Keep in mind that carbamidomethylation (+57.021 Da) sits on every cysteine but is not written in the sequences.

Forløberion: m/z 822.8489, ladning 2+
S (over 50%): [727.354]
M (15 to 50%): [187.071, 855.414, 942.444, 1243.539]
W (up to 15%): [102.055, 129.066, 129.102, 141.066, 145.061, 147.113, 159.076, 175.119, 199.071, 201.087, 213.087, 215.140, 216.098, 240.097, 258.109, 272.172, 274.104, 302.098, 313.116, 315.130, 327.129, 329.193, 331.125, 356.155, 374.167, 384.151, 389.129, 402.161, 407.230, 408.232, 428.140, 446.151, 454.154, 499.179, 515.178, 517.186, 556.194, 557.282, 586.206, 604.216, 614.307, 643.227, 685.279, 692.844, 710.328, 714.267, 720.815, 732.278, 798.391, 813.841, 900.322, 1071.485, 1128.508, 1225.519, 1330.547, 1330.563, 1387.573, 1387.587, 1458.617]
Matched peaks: imm. E = 102.055 | int AG = 129.066 | int GS = 145.061 | a2 = 159.076 | y1 = 175.119 | b2 = 187.071 | int EA = 201.087 | int AGS = 216.098 | b3-H2O = 240.097 | b3 = 258.109 | y2 = 272.172 | int GES = 274.104 | int N(+0.98)GE = 302.098 | b4 = 315.130 | y3 = 329.193 | int AGSN(+0.98) = 331.125 | a5 = 374.167 | b5-H2O = 384.151 | int SN(+0.98)GE = 389.129 | b5 = 402.161 | b6-H2O = 499.179 | b6 = 517.186 | b7-H2O = 556.194 | y5 = 557.282 | y6 = 614.307 | y7-NH3 = 710.328 | y16-H2O^2 = 720.815 | y7 = 727.354 | y8 = 798.391 | p-H2O^2 = 813.841 | y9 = 855.414 | b11-H2O = 900.322 | y10 = 942.444 | y11 = 1071.485 | y12 = 1128.508 | y13-H2O = 1225.519 | y13 = 1243.539 | y14 = 1330.563 | y15 = 1387.587 | y16 = 1458.617
Proposed peptide: GEAGSN(+0.98)GESGAP(+15.99)GPMGPR (prob. 99%)
Precursor mass error: -0.8 ppm
Matched intensity: 86%
Backbone bonds with an ion: 15 of 17
Organism: Danio rerio
Neutral mass: 1643.683 Da
Order taken from the database: G1-E2, P14-M15

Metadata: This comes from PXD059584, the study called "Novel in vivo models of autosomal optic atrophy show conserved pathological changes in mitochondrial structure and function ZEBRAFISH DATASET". Species: Danio rerio. Recorded for this sample: material: larval heads. The proteins had been digested by trypsin. Recorded on Q Exactive. Fragment peaks have been charge-reduced to 1+ wherever their charge could be determined.